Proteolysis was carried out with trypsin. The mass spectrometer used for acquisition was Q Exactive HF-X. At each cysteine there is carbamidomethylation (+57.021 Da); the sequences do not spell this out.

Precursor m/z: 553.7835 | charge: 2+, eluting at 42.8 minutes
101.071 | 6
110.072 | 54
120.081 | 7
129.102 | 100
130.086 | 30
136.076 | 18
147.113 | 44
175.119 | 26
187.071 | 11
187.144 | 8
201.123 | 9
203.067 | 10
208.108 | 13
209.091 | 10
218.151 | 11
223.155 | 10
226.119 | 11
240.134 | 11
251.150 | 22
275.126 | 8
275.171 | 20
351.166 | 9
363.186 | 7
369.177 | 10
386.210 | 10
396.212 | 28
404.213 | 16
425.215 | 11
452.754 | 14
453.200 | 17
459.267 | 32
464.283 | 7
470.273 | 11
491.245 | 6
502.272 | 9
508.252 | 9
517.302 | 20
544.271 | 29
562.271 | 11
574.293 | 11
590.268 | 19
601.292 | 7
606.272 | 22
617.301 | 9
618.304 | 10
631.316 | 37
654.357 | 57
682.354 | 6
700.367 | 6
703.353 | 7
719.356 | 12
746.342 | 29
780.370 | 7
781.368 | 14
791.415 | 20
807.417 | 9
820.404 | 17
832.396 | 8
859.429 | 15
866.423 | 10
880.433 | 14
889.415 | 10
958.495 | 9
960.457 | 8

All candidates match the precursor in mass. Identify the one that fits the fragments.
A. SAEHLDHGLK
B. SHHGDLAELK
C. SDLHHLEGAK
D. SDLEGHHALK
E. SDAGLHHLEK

The answer is C, SDLHHLEGAK. b and y ions matched: 2 for A, 2 for B, 15 for C, 6 for D and 4 for E.

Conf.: 99%
Fragment matches:
- imm(H), 110.072
- y(1)-H2O, 129.102
- y(1)-NH3, 130.086
- y(1), 147.113
- y(2)-NH3, 201.123
- b(2), 203.067
- y(2), 218.151
- y(3), 275.171
- y(7)++, 396.212
- y(4), 404.213
- y(8)++, 452.754
- y(5), 517.302
- a(5), 562.271
- b(5), 590.268
- y(6), 654.357
- b(6), 703.353
- y(7), 791.415
- b(7), 832.396
- b(8), 889.415
- b(9), 960.457